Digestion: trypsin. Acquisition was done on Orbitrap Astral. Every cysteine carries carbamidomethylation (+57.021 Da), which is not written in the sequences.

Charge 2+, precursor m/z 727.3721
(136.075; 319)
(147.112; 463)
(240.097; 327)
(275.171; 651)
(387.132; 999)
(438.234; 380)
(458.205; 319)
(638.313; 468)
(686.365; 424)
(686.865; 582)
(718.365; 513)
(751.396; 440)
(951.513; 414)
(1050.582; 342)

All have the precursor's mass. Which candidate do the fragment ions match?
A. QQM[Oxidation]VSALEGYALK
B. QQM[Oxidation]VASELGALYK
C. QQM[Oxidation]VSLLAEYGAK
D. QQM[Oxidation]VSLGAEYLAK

C, peptide QQM[Oxidation]VSLLAEYGAK. Series b and y, matched ions: 3 for A, 3 for B, 7 for C and 4 for D.

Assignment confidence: 99%
Matched peaks: 147.11 -> y1 | 275.17 -> y3 | 438.23 -> y4 | 638.31 -> y6 | 751.40 -> y7 | 951.51 -> y9 | 1050.58 -> y10 | 240.10 -> b2-NH3 | 387.13 -> b3-NH3 | 718.37 -> prec-H2O^2 | 136.08 -> Y immonium